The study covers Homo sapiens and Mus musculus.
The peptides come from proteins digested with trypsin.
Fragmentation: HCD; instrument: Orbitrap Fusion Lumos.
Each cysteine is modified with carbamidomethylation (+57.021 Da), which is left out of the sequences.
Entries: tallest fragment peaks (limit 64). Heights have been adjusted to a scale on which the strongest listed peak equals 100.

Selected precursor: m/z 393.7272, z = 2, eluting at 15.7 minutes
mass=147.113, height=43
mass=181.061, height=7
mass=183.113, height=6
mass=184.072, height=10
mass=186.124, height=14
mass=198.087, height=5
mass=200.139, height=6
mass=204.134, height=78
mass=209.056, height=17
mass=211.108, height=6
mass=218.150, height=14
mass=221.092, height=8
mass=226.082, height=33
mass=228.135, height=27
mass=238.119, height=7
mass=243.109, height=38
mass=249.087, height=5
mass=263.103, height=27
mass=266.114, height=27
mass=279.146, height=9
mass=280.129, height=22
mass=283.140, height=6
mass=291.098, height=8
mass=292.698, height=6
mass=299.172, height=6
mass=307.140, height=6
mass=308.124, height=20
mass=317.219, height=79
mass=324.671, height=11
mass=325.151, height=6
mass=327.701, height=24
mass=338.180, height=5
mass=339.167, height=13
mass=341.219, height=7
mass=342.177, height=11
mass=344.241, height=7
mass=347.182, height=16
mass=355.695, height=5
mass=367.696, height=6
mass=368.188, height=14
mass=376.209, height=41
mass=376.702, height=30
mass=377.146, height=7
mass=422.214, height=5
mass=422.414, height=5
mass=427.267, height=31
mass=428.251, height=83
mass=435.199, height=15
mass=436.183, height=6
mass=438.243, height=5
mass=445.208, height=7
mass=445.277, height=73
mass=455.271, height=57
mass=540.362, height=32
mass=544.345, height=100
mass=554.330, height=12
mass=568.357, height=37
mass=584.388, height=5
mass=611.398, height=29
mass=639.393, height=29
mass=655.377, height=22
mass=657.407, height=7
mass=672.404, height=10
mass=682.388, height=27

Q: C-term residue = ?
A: K, lysine.

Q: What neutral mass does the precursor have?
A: Evaluating 2 × (m/z − 1.00728) gives 785.440 Da.

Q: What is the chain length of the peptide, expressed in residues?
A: It has 7 residues.

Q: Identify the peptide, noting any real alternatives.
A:
1. NQVQLGK (confidence 0.99)

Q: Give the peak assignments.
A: 544.345: y5+, 428.251: y4-NH3+, 317.219: y3+, 204.134: y2+, 445.277: y4+, 147.113: y1+, 243.109: b2+, 226.082: b2-NH3+, 427.267: y4-H2O+, 228.135: QV internal, 655.377: y6-NH3+, 186.124: y2-H2O+, 342.177: b3+, 672.404: y6+, 341.219: VQL internal, 325.151: b3-NH3+, 200.139: QV-CO internal, 299.172: QLG internal